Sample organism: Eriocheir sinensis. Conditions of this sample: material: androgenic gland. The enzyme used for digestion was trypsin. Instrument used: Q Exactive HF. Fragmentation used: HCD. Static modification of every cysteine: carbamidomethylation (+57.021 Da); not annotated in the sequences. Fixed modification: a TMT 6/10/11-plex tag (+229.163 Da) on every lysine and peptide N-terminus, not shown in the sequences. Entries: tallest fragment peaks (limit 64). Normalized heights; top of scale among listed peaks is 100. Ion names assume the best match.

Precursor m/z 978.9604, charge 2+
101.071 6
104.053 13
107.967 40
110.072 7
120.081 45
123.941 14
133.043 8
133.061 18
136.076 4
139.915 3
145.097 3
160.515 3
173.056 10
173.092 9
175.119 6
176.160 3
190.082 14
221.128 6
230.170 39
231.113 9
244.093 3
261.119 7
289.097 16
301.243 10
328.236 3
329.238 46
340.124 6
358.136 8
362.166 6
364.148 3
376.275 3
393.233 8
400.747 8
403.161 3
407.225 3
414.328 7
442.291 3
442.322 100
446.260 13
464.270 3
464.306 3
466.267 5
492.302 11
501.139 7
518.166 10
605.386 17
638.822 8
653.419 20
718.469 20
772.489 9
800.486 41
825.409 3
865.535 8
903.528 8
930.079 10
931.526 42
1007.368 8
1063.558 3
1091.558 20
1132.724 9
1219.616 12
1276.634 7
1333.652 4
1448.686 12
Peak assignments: y1 +N (133.061); y2 +G (190.082); y3 +A (261.119); y4 +T (362.166); b1 +V (329.238); b2 +I (442.322); b4 +PN (653.419); b5 +F (800.486); b6 +M (931.526); b7 +C (1091.558); b8 +Q (1219.616); b9 +G (1276.634); b10 +G (1333.652); b11 +D (1448.686); y2-NH3 (173.056); y3-NH3 (244.093); a1 (301.243); a2 (414.328); a5 (772.489); a6 (903.528); a7 (1063.558); int TA-CO (145.097); int TA (173.092); int CQ (289.097); int QGGD (358.136); int DFT (364.148); immonium Q (101.071); immonium M (104.053); immonium F (120.081); immonium C(cam) (133.043); intact tag (230.170)
Ranking:
1. VIPNFMCQGGDFTAGN [0.99]
Mods: only the fixed ones
Calculated monoisotopic mass: 1955.9073 Da
Share of listed intensity explained: 67%
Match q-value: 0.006
Order not fixed by the main ion series: P3-N4